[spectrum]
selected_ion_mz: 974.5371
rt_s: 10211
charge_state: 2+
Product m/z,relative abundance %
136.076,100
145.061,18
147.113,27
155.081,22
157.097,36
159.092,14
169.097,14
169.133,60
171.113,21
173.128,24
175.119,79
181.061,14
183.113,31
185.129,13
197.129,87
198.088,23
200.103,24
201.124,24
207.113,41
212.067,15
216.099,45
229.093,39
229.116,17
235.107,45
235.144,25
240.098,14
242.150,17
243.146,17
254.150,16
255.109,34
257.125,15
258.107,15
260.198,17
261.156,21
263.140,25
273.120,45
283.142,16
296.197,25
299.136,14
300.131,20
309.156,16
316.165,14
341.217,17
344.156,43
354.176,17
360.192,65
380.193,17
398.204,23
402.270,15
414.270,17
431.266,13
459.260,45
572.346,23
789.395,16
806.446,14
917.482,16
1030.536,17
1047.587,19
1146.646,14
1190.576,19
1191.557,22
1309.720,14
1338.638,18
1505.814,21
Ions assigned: {"y1": 147.113, "y2": 260.198, "y4": 402.270, "y7": 806.446, "y9": 1047.587, "y10": 1146.646, "y11": 1309.720, "y13": 1505.814, "b2": 157.097, "y8-17": 917.482, "b4-18": 354.176, "imm(Y)": 136.076}
What it could be:
* VGSQAPVYVIQQEFAALK | 0.99
Modified residues: none | Formula: C90H142N22O26 | Calculated monoisotopic mass: 1947.0466 Da | Mass error: +6.7 ppm | Matched intensity: 18% | Bond coverage: 9 of 17 | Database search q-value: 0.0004 | Protein match: Intraflagellar transport protein 74 (IFT74, Q6RCE1)

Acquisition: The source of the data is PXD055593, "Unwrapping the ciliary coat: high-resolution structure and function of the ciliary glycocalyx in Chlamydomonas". The material is from Chlamydomonas reinhardtii. Isolated cilia lysed in Tris/SDS buffer with sonication, 60 µg protein digested with trypsin and desalted; nano-LC on a 50 cm C18 column, Q Exactive HF, in-source collision-induced dissociation MS/MS for N-glycopeptide identification. Sample conditions: strain: M32; genotype: wild type; material: isolated cilia. Proteolysis was carried out with trypsin. Acquired on Q Exactive HF with HCD.